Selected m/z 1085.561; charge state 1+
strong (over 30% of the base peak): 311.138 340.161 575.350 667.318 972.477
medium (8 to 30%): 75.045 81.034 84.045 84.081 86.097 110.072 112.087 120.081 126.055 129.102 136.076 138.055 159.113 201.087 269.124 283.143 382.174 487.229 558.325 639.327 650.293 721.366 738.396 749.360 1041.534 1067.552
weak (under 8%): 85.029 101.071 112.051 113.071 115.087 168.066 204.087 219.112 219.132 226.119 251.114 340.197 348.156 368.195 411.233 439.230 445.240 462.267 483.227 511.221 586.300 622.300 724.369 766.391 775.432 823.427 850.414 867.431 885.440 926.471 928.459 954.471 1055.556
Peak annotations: 219.132 (y2), 575.350 (y5), 775.432 (y7), 311.138 (b2), 382.174 (b3), 511.221 (b4), 667.318 (b5), 766.391 (b6), 867.431 (b7), 954.471 (b8), 558.325 (y5-NH3), 650.293 (b5-NH3), 749.360 (b6-NH3), 850.414 (b7-NH3), 283.143 (a2), 483.227 (a4), 639.327 (a5), 738.396 (a6), 926.471 (a8), 1067.552 (prec-H2O), 348.156 (FAE internal), 84.045 (E-H2O immonium), 86.097 (L/I immonium), 112.087 (R-NH3 immonium), 120.081 (F immonium), 136.076 (Y immonium)
Plausible peptides:
- YFAERVTSL [99%]
Matched intensity: 46%
Bond coverage: 7 of 8
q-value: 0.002
From protein: Cysteine-rich protein 1 (CRIP1, P50238)
Protein's organism: Homo sapiens
Precursor neutral mass: 1084.554 Da
Order not fixed by the main ion series: Y1-F2

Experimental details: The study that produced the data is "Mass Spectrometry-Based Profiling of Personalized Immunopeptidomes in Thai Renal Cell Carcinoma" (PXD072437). This one is from Homo sapiens. Sample details: material: kidney tumour tissue; clinical group: renal cell carcinoma; extract: HLA class I immunopeptides (W6/32 immunoprecipitation); fraction: 3. A protease was not used on the sample before the peptides were measured. Instrument: Q Exactive HF.